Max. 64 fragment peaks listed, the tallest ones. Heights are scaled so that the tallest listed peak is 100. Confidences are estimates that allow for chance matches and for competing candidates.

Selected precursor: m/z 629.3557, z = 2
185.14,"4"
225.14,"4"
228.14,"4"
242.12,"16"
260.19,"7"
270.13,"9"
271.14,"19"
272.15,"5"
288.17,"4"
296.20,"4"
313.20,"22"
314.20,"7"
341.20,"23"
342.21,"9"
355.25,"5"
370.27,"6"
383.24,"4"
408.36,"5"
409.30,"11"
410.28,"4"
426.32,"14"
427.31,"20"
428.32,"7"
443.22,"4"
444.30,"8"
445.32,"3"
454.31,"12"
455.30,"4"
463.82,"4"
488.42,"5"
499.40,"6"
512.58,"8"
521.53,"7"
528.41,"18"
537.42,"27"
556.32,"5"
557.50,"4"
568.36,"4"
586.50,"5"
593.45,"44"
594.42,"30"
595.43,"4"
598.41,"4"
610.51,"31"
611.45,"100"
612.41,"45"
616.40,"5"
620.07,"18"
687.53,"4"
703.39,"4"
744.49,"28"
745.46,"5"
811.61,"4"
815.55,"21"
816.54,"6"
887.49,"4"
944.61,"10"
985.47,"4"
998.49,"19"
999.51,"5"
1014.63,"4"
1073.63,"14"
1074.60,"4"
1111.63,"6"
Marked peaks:
260.19 → y2 +LK
488.42 → y4 +VE
616.40 → y5 +K
687.53 → y6 +A
744.49 → y7 +G
815.55 → y8 +A
408.36 → y8++
944.61 → y9 +E
1073.63 → y10 +E
537.42 → y10++
185.14 → b2 +AI
314.20 → b3 +E
443.22 → b4 +E
998.49 → b10
1111.63 → b11 +L
598.41 → y5-H2O
528.41 → y10-H2O++
296.20 → b3-H2O
426.32 → b9-H2O++ or b4-NH3
745.46 → y7 isotope
816.54 → y8 isotope
999.51 → b10 isotope
1074.60 → y10 isotope
Rank 1: AIEEAGAKVELK
Certainty: 0.99
Lower-ranked matches: nothing close
PTMs: none
Calculated monoisotopic mass: 1256.6976 Da
Precursor error: -0.6 ppm
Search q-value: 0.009
Neutral mass: 1256.697 Da

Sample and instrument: Protease: trypsin. Measured on LTQ Orbitrap Velos (CID). The fragment scans are low resolution (about ±0.5 m/z).